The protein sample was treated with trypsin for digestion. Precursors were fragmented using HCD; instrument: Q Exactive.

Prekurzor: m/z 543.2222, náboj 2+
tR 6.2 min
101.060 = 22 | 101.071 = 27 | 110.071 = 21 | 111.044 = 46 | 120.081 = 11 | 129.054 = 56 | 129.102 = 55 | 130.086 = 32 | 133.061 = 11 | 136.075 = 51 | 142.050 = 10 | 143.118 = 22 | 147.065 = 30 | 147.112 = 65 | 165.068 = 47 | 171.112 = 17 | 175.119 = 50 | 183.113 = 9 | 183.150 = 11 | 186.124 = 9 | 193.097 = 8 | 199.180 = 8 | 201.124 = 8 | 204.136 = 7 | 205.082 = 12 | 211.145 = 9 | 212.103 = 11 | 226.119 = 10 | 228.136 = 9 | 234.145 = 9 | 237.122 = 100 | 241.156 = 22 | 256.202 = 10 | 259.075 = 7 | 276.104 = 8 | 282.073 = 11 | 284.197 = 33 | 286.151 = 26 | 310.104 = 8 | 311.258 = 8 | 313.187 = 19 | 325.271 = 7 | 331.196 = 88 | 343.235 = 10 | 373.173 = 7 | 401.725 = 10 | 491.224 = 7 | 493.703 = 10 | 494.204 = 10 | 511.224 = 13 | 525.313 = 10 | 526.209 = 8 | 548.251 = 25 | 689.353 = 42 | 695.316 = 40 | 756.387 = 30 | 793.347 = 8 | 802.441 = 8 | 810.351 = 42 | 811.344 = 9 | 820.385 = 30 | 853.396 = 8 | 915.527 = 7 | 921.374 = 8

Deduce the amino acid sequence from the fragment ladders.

Precursor (2+) at m/z 543.2222: neutral mass 1084.430 Da.

Series: y; read from: C-terminus; start: water plus a proton (19.018):
y1 147.112: +128.094 = K
y2 234.145: +87.033 = S
y3 331.196: +97.051 = P
y4 491.224: +160.028 = C(+57.02)
y5 548.251: +57.027 = G
y6 695.316: +147.065 = F
y7 810.351: +115.035 = D
Spacing between the final y ion and MH+: 275.09 = a gap, perhaps M(+15.99) + Q

What the steps support is [275.09 Da]DFGC(cam)PSK; they leave the rest open.

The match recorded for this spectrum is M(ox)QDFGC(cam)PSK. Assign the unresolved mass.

M(ox)Q weighs 275.094, for the gap of 275.09.
The whole peptide comes to 1084.432 Da, against 1084.430 measured.

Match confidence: very high
Assignments: 101.071 [immonium Q] | 120.081 [immonium F] | 129.102 [y1-H2O] | 130.086 [y1-NH3] | 147.112 [y1] | 212.103 [b2-CH4SO] | 234.145 [y2] | 259.075 [b2-NH3] | 276.104 [b2] | 313.187 [y3-H2O] | 331.196 [y3] | 491.224 [y4] | 511.224 [precursor-CH4SO++] | 548.251 [y5] | 695.316 [y6] | 810.351 [y7] | 921.374 [y8-NH3]